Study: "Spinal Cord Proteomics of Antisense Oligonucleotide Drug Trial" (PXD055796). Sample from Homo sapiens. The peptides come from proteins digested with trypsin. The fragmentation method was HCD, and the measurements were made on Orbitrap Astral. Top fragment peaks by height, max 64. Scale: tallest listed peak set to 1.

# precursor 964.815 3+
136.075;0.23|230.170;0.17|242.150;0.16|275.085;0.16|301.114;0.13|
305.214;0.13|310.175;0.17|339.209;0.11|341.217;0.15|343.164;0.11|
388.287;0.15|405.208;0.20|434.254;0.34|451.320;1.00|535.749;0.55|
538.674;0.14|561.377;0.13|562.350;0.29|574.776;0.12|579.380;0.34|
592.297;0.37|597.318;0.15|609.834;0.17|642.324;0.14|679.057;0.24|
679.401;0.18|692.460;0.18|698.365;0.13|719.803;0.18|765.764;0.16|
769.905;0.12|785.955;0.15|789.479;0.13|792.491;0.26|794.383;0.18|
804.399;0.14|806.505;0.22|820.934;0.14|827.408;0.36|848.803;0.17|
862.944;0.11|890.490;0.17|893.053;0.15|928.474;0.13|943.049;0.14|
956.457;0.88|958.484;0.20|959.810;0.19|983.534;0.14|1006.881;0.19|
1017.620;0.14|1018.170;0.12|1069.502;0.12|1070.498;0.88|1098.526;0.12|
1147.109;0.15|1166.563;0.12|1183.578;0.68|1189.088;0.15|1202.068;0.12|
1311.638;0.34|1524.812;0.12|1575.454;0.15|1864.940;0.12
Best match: (+304.21)-EYTEENIQLVADGC(+57.02)C(+57.02)NLQK(+304.21)
Match confidence: 0.99
Runners-up: none close
Monoisotopic mass: 2891.4290 Da; Share of listed intensity explained: 50%; Protein match: Monofunctional C1-tetrahydrofolate synthase, mitochondrial (MTHFD1L, Q6UB35); Residues: 765-783
Peak identities: imm(Y) 136.075; internal IQ 242.150; cleaved tag 305.214; internal QLV 341.217; b1 434.254; y1 451.320; y2-NH3 562.350; y2 579.380; y7++ 592.297; b2 597.318; y3 692.460; b3 698.365; y4-NH3 789.479; y4 806.505; b4 827.408; b5 956.457; b6 1070.498; b7-NH3 1166.563; b7 1183.578; b8 1311.638